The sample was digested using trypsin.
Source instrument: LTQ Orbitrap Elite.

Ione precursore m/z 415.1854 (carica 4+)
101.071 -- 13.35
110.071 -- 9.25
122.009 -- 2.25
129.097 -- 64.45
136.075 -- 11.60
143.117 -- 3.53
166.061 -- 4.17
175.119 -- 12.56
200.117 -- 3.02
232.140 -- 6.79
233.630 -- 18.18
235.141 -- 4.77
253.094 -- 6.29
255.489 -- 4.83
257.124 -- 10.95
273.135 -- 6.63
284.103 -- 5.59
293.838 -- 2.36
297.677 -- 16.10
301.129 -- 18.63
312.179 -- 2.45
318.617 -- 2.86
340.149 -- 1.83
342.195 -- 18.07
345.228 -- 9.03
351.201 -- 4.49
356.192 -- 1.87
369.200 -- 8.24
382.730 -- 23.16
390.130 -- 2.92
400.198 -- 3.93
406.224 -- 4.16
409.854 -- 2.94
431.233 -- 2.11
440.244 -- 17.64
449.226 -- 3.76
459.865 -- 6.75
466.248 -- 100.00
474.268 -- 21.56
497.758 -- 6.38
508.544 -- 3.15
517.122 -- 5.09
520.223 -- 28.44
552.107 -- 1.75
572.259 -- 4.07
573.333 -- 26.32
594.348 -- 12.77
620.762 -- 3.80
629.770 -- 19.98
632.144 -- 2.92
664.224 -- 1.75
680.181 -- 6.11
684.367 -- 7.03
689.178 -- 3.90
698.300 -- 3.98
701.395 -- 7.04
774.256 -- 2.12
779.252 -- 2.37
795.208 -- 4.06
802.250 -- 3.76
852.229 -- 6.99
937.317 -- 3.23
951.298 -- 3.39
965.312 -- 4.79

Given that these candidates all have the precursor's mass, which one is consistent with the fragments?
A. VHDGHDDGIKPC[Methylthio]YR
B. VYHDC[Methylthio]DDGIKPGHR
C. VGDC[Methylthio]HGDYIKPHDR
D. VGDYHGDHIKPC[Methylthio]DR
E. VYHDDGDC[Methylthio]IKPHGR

B: VYHDC[Methylthio]DDGIKPGHR.

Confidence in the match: secure, 99%
Fragment matches: 110.071 -> imm(H), 136.075 -> imm(Y), 175.119 -> y1, 233.630 -> y4++, 235.141 -> a2, 253.094 -> int(HD), 255.489 -> y7+++, 273.135 -> int(YH-CO), 297.677 -> y5++, 301.129 -> int(YH), 312.179 -> y2, 369.200 -> y3, 382.730 -> y7++, 390.130 -> b6++, 400.198 -> b3, 440.244 -> y8++, 449.226 -> y4-NH3, 466.248 -> y4, 497.758 -> y9++, 517.122 -> int(HDC[Methylthio]D), 520.223 -> y13+++, 572.259 -> y10++, 594.348 -> y5, 620.762 -> y11-H2O++, 629.770 -> y11++, 664.224 -> b5, 698.300 -> y12++, 779.252 -> b6, 951.298 -> b8